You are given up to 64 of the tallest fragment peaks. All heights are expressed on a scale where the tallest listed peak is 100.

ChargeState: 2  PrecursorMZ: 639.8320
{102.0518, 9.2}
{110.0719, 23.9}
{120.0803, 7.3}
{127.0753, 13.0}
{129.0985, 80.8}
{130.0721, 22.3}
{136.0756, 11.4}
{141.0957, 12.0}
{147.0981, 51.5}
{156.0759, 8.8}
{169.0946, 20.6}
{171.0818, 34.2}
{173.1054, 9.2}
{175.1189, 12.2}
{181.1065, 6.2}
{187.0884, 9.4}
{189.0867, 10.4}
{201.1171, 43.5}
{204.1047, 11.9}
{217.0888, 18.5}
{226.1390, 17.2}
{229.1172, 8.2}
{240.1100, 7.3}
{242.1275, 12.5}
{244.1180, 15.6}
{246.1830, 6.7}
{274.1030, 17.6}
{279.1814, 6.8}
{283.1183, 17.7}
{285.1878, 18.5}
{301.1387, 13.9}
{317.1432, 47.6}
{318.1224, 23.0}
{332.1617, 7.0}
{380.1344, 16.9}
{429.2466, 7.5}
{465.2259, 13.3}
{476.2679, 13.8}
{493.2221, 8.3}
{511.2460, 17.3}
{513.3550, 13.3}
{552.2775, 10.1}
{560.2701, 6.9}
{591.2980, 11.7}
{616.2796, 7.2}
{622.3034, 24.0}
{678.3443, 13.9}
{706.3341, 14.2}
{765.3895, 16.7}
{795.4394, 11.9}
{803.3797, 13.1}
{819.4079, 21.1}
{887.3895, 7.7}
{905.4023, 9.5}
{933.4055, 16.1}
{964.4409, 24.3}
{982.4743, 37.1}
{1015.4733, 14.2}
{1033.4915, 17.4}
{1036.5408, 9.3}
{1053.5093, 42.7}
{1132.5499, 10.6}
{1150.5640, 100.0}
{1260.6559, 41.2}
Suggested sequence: KPAYLDDETVK
Reliability: very strong, 99%
Not ruled out: none
PTMs: none | Molecular formula: C57H91N13O20 | Calculated mass: 1277.6503 Da | Precursor error: -0.7 ppm | Cleavages seen: 9 of 10 | Measured neutral mass: 1277.649 Da
Marked peaks:
immonium Y 136.0756
y2 246.1830
b3-H2O 279.1814
PAY internal 332.1617
y4 476.2679
PAYLD internal 560.2701
y5 591.2980
y6 706.3341
y7 819.4079
y8 982.4743
b9-H2O 1015.4733
b9 1033.4915
y9 1053.5093
b10 1132.5499
y10 1150.5640

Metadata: Proteolysis: trypsin.